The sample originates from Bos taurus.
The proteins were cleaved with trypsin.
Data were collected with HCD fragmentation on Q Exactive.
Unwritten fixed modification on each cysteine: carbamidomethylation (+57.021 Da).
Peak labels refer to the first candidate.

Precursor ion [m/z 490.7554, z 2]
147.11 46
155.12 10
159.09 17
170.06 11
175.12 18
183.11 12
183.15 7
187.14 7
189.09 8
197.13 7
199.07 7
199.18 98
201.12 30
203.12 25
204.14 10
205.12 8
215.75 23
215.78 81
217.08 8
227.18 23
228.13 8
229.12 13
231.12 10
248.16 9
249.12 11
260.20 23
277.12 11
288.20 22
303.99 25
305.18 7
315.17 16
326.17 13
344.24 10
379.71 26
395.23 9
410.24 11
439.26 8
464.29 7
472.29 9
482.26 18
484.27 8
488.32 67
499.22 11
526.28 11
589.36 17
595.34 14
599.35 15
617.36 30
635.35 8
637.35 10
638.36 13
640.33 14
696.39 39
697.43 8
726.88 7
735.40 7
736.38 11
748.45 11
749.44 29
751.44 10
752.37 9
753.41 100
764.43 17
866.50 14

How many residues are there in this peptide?
8 residues long.

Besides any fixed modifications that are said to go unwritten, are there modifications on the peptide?
None.

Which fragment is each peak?
175.12,y1 +R
288.20,y2 +L
488.32,y4 +SI
617.36,y5 +E
764.43,y6 +F
217.08,b2 +ES
599.35,y5-H2O
199.07,b2-H2O
189.09,a2

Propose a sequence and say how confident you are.
ESFESILR (high, 99%)
Further peaks fit a co-eluting peptide: DGLTISFTK (2+, m/z 491.26): y1 147.11, y2 248.16, y3 395.23, y4 482.26, y5 595.34, y6 696.39, y8 866.50